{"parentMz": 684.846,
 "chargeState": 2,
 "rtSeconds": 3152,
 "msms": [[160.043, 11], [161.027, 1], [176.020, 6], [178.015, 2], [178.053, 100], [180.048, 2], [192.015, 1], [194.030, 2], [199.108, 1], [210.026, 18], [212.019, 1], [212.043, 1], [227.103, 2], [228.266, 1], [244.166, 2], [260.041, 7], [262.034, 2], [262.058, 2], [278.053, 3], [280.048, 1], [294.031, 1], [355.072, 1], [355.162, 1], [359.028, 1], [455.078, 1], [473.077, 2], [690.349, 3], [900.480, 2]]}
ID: PEQNPIPEGYPK
Est. probability: 0.80
Fragment matches: 199.108 [a2], 227.103 [b2], 244.166 [y2], 355.162 [b3], 690.349 [y6], 900.480 [y8]

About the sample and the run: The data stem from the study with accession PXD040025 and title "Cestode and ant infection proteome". Sample source (organism): Temnothorax nylanderi. For digestion, trypsin was used. Spectra from Q Exactive HF, fragmentation method HCD.